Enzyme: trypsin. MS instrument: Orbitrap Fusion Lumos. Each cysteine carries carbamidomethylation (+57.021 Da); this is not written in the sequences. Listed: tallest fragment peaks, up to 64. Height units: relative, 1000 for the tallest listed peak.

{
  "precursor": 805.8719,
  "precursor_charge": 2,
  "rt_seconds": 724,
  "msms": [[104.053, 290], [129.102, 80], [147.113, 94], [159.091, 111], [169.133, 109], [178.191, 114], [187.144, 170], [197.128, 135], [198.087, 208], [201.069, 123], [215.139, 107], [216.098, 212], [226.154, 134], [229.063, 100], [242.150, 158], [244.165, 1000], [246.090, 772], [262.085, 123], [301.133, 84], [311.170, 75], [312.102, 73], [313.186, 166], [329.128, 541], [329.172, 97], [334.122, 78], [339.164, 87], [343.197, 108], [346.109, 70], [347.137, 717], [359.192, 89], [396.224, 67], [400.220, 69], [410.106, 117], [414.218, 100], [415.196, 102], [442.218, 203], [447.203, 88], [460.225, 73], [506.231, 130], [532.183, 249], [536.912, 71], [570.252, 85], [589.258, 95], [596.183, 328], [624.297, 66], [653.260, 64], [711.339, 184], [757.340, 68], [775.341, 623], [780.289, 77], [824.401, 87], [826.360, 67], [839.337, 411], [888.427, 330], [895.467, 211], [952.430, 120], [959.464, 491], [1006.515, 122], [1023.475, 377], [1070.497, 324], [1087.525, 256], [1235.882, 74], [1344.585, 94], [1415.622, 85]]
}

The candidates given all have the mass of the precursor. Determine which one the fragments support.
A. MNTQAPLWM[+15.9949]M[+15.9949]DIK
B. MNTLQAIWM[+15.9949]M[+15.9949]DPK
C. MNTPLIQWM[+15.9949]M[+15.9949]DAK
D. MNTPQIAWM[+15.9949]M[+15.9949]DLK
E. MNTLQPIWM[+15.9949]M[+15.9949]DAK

MNTLQAIWM[+15.9949]M[+15.9949]DPK, listed as B. Series b and y, matched ions: 3 for A, 11 for B, 3 for C, 3 for D and 5 for E.

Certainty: 99%
Annotation: imm(M) 104.053, y1-H2O 129.102, y1 147.113, imm(W) 159.091, internal-TL-CO 187.144, internal-TL-H2O 197.128, internal-NT-H2O 198.087, internal-TL 215.139, internal-NT 216.098, y2-H2O 226.154, b2-NH3 229.063, internal-LQ 242.150, y2 244.165, b2 246.090, internal-LQA 313.186, b3-H2O 329.128, internal-WM[+15.9949] 334.122, internal-TLQ 343.197, b3 347.137, y3 359.192, internal-M[+15.9949]M[+15.9949]D 410.106, b4-H2O 442.218, internal-IWM[+15.9949] 447.203, b4 460.225, y4 506.231, internal-WM[+15.9949]M[+15.9949]D 596.183, y10-NH3(2+) 624.297, y5 653.260, y6-CH4SO 775.341, y6 839.337, y7-CH4SO 888.427, y7 952.430, y8-CH4SO 959.464, y8 1023.475, b9-H2O 1087.525